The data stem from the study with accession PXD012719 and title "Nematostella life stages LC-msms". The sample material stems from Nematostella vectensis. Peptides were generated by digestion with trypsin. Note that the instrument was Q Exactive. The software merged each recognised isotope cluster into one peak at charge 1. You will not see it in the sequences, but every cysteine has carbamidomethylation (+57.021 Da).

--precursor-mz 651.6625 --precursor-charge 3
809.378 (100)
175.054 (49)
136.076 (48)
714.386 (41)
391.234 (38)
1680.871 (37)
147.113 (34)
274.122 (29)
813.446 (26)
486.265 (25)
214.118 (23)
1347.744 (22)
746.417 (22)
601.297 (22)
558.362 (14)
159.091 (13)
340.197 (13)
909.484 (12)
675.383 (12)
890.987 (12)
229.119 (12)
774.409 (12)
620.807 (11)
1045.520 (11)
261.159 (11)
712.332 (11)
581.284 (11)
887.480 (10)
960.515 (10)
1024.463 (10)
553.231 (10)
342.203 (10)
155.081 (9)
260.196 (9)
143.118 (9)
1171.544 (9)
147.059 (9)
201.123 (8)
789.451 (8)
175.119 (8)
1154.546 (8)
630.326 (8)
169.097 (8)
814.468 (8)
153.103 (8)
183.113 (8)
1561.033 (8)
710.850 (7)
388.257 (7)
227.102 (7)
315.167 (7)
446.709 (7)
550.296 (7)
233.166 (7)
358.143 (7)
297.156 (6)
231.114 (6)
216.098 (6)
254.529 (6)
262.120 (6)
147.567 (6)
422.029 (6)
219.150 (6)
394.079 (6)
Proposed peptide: VNTISPGIFNTPMFMAGR 0.90
Modifications: none | Monoisotopic mass: 1951.9648 Da | Mass error: +0.4 ppm | Intensity explained: 22% | Bonds covered: 8 of 17 | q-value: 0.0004
Peak identities: 175.119 = y1, 581.284 = y5, 712.332 = y6, 809.378 = y7, 1024.463 = y9, 1171.544 = y10, 214.118 = b2, 315.167 = b3, 446.709 = y8-H2O++, 710.850 = y13-H2O++, 297.156 = b3-H2O, 630.326 = internal PGIFNT